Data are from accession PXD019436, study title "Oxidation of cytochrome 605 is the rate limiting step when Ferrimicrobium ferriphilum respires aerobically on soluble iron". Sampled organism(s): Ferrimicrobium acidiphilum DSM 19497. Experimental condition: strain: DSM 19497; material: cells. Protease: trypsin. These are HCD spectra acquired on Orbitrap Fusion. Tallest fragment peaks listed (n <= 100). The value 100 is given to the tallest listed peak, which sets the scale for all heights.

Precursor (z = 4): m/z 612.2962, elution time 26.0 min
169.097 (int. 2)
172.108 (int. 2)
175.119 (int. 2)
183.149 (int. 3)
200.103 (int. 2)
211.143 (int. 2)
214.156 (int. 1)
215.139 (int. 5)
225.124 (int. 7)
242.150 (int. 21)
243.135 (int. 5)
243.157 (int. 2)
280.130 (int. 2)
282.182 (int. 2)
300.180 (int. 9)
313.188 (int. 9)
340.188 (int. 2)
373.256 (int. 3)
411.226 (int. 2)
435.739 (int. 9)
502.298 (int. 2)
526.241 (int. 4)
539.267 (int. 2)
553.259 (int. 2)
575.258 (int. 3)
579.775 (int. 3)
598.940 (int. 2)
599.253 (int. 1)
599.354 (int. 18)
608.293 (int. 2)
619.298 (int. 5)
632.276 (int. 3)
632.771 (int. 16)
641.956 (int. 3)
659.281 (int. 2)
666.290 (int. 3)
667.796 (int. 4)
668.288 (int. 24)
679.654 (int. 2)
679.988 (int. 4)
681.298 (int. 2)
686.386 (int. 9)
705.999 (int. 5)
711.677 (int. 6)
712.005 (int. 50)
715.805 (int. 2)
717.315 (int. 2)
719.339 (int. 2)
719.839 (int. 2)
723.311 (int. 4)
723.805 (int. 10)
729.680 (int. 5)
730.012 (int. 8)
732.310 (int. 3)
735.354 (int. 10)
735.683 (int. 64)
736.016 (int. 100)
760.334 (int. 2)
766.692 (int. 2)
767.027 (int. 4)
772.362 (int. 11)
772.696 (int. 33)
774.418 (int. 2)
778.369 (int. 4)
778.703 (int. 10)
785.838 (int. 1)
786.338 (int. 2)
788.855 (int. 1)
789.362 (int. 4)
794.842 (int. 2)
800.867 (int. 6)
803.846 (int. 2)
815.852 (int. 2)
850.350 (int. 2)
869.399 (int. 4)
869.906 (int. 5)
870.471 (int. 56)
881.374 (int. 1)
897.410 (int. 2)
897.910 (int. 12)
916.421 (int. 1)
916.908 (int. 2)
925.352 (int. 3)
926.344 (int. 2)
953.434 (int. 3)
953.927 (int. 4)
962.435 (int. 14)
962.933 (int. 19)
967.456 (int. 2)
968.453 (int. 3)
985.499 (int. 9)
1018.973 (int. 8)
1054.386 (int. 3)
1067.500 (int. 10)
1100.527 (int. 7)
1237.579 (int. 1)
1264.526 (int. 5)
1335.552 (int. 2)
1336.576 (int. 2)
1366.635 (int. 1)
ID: IQAPIQ(+0.98)GHYAEHDDPSSPEVVR, very strong
Elemental formula: C106H160N30O37
Theoretical neutral mass: 2445.1561 Da
Error: -0.2 ppm
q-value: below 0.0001
Protein: Carboxymethylenebutenolidase (clcD1, A0A0D8FWP9)
Location: 150-171
Residues whose order the peaks leave open: P15-S16
Ions assigned: 169.097 = int(AP) | 172.108 = int(QA-CO) | 175.119 = y_1 | 200.103 = int(QA) | 214.156 = a_2 | 215.139 = int(IQ(+0.98)-CO) | 225.124 = b_2-NH3 | 242.150 = b_2 | 243.135 = int(IQ(+0.98)) | 282.182 = int(API) | 300.180 = y_5²⁺ | 313.188 = b_3 | 340.188 = int(PIQ(+0.98)) | 373.256 = y_3 | 411.226 = int(APIQ(+0.98)) | 435.739 = y_8²⁺ | 502.298 = y_4 | 526.241 = b_14³⁺ | 598.940 = y_16³⁺ | 599.354 = y_5 | 619.298 = y_11²⁺ | 641.956 = y_17³⁺ | 679.654 = y_18³⁺ | 679.988 = y_18³⁺ M+1 | 686.386 = y_6 | 712.005 = y_19³⁺ | 719.339 = y_13²⁺ | 719.839 = y_13²⁺ M+1 | 735.683 = y_20³⁺ | 736.016 = y_20³⁺ M+1 | 778.369 = y_21³⁺ | 778.703 = y_21³⁺ M+1 | 788.855 = b_14²⁺ | 800.867 = y_14²⁺ | 869.399 = y_15²⁺ | 869.906 = y_15²⁺ M+1 | 870.471 = y_8 | 897.910 = y_16²⁺ | 953.434 = y_17-H2O²⁺ | 953.927 = y_17-NH3²⁺ | 962.435 = y_17²⁺ | 962.933 = y_17²⁺ M+1 | 985.499 = y_9 | 1018.973 = y_18²⁺ | 1067.500 = y_19²⁺ | 1100.527 = y_10 | 1237.579 = y_11 | 1366.635 = y_12